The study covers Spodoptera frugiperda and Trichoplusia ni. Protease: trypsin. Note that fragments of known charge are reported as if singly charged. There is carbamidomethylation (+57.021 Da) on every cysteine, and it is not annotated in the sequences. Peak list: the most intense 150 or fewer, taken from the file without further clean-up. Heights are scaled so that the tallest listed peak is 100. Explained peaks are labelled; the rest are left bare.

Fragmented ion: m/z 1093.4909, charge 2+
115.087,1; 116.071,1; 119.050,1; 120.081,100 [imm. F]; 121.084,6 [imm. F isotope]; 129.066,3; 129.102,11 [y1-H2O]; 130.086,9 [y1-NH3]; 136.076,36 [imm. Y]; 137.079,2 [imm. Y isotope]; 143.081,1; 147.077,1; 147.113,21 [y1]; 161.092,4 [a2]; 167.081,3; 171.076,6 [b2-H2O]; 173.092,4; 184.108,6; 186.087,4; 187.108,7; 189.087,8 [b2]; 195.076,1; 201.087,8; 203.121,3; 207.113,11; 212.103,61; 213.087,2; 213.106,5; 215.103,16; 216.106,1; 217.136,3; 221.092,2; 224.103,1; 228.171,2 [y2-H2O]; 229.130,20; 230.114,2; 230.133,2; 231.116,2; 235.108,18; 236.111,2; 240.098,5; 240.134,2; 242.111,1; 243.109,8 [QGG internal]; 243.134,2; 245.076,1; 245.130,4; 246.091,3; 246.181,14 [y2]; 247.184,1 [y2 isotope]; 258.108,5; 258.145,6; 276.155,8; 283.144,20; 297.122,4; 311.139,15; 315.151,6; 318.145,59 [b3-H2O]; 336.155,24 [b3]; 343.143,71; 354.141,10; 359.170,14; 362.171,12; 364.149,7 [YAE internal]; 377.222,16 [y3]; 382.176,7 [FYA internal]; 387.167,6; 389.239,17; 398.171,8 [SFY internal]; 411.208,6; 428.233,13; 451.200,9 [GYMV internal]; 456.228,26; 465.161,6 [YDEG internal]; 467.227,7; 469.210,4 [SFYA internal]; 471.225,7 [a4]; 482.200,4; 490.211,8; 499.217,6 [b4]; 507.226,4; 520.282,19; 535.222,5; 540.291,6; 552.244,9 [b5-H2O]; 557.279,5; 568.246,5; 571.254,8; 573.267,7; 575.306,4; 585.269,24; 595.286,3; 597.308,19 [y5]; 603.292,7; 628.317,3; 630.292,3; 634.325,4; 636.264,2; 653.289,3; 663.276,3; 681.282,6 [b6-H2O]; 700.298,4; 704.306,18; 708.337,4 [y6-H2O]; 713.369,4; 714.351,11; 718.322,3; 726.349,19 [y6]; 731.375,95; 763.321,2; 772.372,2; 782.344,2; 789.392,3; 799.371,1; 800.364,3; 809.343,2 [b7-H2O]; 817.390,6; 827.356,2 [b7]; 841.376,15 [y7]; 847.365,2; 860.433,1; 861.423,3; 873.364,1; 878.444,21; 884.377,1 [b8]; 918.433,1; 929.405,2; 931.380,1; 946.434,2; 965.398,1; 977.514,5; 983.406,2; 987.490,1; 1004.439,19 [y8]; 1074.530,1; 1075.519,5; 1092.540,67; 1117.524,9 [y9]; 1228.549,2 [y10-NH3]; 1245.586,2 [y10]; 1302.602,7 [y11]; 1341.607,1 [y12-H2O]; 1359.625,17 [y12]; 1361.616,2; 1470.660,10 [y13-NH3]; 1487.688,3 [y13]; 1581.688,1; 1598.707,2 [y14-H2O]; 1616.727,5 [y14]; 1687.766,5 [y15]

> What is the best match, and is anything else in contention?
{"TSFYAEQGGQIYDEGYMVK": 0.99}

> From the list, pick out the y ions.
y1, y2, y3, y5, y6, y7, y8, y9, y10, y11, y12, y13, y14 and y15.

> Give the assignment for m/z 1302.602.
Peak m/z 1302.602 -> y11: the last 11 residues (GQIYDEGYMVK), charge 1+.

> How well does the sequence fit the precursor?
With a calculated m/z of 1093.4910, the error comes to -0.1 ppm.

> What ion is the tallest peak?
It is imm. F at m/z 120.081: the immonium ion of phenylalanine.